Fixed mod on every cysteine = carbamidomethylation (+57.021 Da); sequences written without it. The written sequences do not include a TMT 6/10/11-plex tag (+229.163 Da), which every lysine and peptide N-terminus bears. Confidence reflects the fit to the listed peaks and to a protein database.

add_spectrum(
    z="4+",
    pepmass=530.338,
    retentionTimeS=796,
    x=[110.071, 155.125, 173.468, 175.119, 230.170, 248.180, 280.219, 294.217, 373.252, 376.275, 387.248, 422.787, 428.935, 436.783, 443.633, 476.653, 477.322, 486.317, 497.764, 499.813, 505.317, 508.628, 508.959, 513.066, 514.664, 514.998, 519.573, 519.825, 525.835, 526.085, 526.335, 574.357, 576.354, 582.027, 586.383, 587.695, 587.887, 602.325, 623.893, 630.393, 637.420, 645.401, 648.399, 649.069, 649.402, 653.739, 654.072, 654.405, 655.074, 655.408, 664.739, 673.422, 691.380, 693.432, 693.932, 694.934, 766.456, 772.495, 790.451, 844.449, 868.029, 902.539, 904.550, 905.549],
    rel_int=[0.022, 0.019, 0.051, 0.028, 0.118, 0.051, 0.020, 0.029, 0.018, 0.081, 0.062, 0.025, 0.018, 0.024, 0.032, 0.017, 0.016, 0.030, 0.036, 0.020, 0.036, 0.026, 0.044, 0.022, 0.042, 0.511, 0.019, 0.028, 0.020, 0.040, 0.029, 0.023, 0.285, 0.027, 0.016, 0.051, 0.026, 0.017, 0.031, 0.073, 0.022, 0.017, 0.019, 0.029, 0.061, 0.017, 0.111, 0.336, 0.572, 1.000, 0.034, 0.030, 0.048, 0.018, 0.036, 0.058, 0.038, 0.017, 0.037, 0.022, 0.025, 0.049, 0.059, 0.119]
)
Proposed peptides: {"KGEVVKVDAEK": 0.99}
PTMs: only the fixed ones
Monoisotopic mass: 2117.3231 Da
Protein: UDP-galactopyranose mutase-like protein (CTHT_0002740, G0RZF1)
Residues: 237-247
Species: Chaetomium thermophilum
Observed mass: 2117.323 Da
Identified fragments:
ion	m/z
intact tag	230.170
b1(2+)	294.217
y1	376.275
b3(2+)	387.248
b4(2+)	436.783
b6(3+)	443.633
b7(3+)	476.653
b5(2+)	486.317
y2	505.317
b8(3+)	514.998
precursor-H2O(4+)	525.835
precursor-NH3(4+)	526.085
precursor-NH3(4+)+i	526.335
y6(2+)	574.357
y3	576.354
y7(2+)	623.893
y8(2+)	673.422
y4	691.380
y10(2+)	766.456
y5	790.451

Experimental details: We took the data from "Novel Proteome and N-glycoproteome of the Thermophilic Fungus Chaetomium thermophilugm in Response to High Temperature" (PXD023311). This sample is of Thermochaetoides thermophila origin. Sample details: strain: CGMCC 3.17990; material: mycelium; medium: CCM medium; time: 3 days growth; temperature: 30, 50 and 55 °C mixed in one TMT set; fraction: 4. Digested with trypsin. Spectra from Q Exactive Plus, fragmentation method HCD.